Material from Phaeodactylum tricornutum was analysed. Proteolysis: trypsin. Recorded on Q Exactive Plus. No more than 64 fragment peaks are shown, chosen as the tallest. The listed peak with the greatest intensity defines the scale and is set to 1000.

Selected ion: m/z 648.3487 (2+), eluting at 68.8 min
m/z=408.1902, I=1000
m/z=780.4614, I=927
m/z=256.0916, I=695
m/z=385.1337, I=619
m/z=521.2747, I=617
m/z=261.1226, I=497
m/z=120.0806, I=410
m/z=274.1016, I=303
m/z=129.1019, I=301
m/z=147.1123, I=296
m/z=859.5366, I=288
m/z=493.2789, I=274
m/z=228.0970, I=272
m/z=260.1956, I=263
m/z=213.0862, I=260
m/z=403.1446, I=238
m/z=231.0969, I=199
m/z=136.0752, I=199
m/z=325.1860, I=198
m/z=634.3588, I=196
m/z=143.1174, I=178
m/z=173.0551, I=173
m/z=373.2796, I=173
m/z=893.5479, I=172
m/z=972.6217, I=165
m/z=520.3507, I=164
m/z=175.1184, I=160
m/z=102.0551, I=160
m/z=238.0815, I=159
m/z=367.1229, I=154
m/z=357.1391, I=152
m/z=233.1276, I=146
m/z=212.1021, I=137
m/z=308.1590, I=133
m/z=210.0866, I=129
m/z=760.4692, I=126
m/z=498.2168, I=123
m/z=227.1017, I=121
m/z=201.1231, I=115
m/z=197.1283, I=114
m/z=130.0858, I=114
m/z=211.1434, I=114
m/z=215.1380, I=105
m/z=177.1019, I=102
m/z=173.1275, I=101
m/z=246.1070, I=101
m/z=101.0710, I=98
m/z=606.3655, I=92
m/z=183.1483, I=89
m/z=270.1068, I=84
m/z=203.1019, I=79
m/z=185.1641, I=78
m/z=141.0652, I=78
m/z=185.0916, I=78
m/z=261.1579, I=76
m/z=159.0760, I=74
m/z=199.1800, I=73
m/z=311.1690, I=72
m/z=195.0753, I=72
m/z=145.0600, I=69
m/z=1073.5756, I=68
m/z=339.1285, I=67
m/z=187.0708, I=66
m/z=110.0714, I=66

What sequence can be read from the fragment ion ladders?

The precursor ion at m/z 648.3487 carries charge 2+, so its neutral mass is 1294.683 Da.

Series: y; read from: C-terminus; start: water plus a proton (19.018):
y1 147.1123: +128.0945 = K
y2 260.1956: +113.0833 = L/I
y3 373.2796: +113.0840 = L/I
y4 520.3507: +147.0711 = F
y6 780.4614: +260.1107 = a gap consistent with L/I + M(+15.99), or P + Y
y7 893.5479: +113.0865 = L/I
Remaining mass between the last y ion and MH+: 402.14 = a gap that this step does not resolve

b series, read from the N-terminus, beginning at a proton (1.007):
b2 173.0551: +172.0478 = a gap consistent with D + G
b3 274.1016: +101.0465 = T
b4 403.1446: +129.0430 = E

The steps fix {172.0478}TEL{260.1107}FLLK, where a mass stands for residues that they leave open. Each L may be isoleucine.

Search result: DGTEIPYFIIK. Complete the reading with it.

The gap of 172.0478 is DG, calculated 172.048.
The gap of 260.1107 is PY, calculated 260.116.
Peptide mass: 1294.681 Da (calculated).

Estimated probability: 99%
Peak annotations: 102.0551 = E immonium; 120.0806 = F immonium; 129.1019 = y1-H2O; 130.0858 = y1-NH3; 136.0752 = Y immonium; 145.0600 = a2; 147.1123 = y1; 173.0551 = b2; 246.1070 = a3; 256.0916 = b3-H2O; 260.1956 = y2; 274.1016 = b3; 373.2796 = y3; 385.1337 = b4-H2O; 403.1446 = b4; 408.1902 = int PYF; 498.2168 = b5-H2O; 520.3507 = y4; 521.2747 = int IPYF; 634.3588 = int PYFII; 780.4614 = y6; 893.5479 = y7